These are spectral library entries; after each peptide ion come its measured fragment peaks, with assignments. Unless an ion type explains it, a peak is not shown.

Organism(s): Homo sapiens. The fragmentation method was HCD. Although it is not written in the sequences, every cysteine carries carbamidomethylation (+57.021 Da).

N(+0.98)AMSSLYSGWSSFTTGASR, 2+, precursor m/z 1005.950
136.0761[69] Imm-Y
175.1191[68] y1
187.0717[123] b2
262.1518[132] y2
318.1121[217] b3
387.1338[96] b4-H2O
390.2097[218] y4
405.1433[114] b4
474.1642[164] b5-H2O
491.2585[203] y5
492.1752[64] b5
587.2499[268] b6-H2O
592.3058[284] y6
605.2615[126] b6
739.3746[180] y7
750.3129[64] b7-H2O
768.3201[70] b7
826.4072[365] y8
913.4374[799] y9
1099.5177[331] y10
1156.5406[670] y11
1243.5725[999] y12
1406.6359[708] y13
1519.7228[134] y14
1606.7494[91] y15
1693.7866[55] y16
Match confidence: 99%

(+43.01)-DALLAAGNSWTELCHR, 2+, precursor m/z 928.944
159.0405[35] b1
175.1197[130] y1
185.1295[67] internal AL
230.0782[679] b2
298.2142[57] internal ALL
312.1792[89] y2
315.1679[272] a3
325.1512[35] b3-H2O
343.1628[999] b3
456.2474[373] b4
472.2120[68] y3
527.2843[142] b5
585.2968[88] y4
665.8079[41] y11^2
714.3371[73] y5
815.3871[120] y6
1001.4700[63] y7
1088.4952[75] y8
1202.5424[88] y9
1242.5444[59] y10-NH3
1259.5652[312] y10
1330.6000[306] y11
1401.6357[280] y12
1514.7233[61] y13
1515.7252[84] y13 iso1
Match confidence: 99%

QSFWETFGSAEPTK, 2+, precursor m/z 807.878
120.0812[378] Imm-F
129.1026[91] y1-H2O
147.1130[140] y1
159.0919[579] Imm-W
188.1036[109] a2
198.0877[181] b2-H2O
216.0983[334] b2
248.1606[139] y2
306.1614[87] internal FW-CO
316.1297[166] internal WE
327.2030[101] y3-H2O
328.1848[95] y3-NH3
334.1554[149] internal FW
345.1558[278] b3-H2O
345.2134[999] y3
363.1669[354] b3
456.2450[156] y4-H2O
474.2565[123] y4
532.2203[306] b4-NH3
632.3299[120] y6
660.2806[121] b5-H2O
689.3477[570] y7
798.8703[470] precursor-H2O^2
836.4165[478] y8
937.4628[801] y9
1048.4969[152] y10-H2O
1066.5065[659] y10
1252.5751[558] y11
1399.6583[187] y12
Match confidence: 99%

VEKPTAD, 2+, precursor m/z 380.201
134.0459[251] y1
171.1141[37] internal PT-CO
173.0938[33] internal TA
199.1091[176] internal PT
201.1249[451] a2
205.0838[102] y2
226.1566[100] internal KP
229.1199[172] b2
252.1356[93] internal PTA-H2O
270.1467[90] internal PTA
385.1745[123] y4-H2O
398.2423[75] internal KPTA
403.1856[999] y4
513.2684[133] y5-H2O
531.2825[649] y5
626.3518[29] b6
642.3157[294] y6-H2O
660.3239[551] y6
Match confidence: 98%

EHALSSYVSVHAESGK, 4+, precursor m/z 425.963
129.1025[88] y1-H2O
136.0761[999] Imm-Y
157.1339[168] internal AL-CO
173.1289[74] internal LS-CO
185.1292[111] internal AL
201.1238[103] internal LS
267.1086[80] b2
291.1666[82] y3
305.1631[84] y9^3
314.6572[213] y6^2
320.1375[90] b3-H2O
338.1469[147] b3
364.1898[68] y7^2
407.7074[613] y8^2
451.2321[90] b4
457.2422[770] y9^2
491.2477[119] y5
520.2493[100] b5-H2O
538.7717[157] y10^2
607.2841[92] b6-H2O
625.2933[126] b6
628.3072[147] y6
814.4094[130] y8
Match confidence: 99%